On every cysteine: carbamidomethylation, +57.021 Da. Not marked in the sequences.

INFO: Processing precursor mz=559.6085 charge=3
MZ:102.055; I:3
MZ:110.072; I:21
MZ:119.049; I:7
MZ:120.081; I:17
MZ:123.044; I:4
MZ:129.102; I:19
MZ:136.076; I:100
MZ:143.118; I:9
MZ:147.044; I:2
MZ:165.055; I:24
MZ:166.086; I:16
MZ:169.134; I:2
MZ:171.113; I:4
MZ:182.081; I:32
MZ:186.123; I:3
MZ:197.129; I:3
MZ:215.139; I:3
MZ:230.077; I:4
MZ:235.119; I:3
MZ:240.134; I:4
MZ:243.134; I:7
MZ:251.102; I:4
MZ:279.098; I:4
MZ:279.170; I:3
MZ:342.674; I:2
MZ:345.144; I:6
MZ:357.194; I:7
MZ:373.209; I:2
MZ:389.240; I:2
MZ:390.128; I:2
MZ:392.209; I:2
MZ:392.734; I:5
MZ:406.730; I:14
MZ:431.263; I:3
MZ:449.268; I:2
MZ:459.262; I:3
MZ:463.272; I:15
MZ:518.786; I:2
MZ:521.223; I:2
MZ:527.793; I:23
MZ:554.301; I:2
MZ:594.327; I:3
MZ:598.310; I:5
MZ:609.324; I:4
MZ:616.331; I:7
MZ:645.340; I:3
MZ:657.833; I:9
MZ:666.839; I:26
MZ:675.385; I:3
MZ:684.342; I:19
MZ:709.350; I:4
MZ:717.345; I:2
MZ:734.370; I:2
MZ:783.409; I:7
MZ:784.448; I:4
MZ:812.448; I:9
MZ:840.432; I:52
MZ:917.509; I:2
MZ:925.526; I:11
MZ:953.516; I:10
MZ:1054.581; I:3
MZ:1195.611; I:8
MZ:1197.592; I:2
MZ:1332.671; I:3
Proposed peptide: HPRGPAPVLEYDYY - 0.99
Molecular formula: C79H109N19O22
Theoretical neutral mass: 1675.7995 Da
Precursor mass error: +2.5 ppm
Intensity explained: 54%
Cleavages seen: 9 of 13
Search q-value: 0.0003
Protein match: Sarcosine dehydrogenase, mitochondrial (SARDH, Q9UL12)
Protein positions: 512-525
Observed mass: 1675.804 Da
Residues the ladder does not order: H1-P2, R3-A6
What each peak is: y1 at 182.081 | y2 at 345.144 | b2 at 235.119 | b6 at 616.331 | b7²⁺ at 357.194 | b8 at 812.448 | b8²⁺ at 406.730 | b9²⁺ at 463.272 | b10 at 1054.581 | b10²⁺ at 527.793 | b11²⁺ at 609.324 | b12 at 1332.671 | b12²⁺ at 666.839 | b3-H2O at 373.209 | b10-H2O²⁺ at 518.786 | b12-H2O²⁺ at 657.833 | internal PV-CO at 169.134 | internal PV at 197.129 | internal LE-CO at 215.139 | internal LE at 243.134 | internal YD-CO at 251.102 | internal YD at 279.098 | internal LEYD at 521.223 | internal PVLEYD at 717.345 | imm. E at 102.055 | imm. H at 110.072 | imm. Y at 136.076

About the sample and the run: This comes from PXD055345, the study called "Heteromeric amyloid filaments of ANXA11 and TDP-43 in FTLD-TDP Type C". Sample source (organism): Homo sapiens. Sample details: material: prefrontal cortex, sarkosyl-insoluble filament extract; clinical group: FTLD-TDP type C; extract: sarkosyl-insoluble, chymotrypsin digest; fraction: 3. For digestion, chymotrypsin was used. Run on Q Exactive Plus, fragmented with HCD.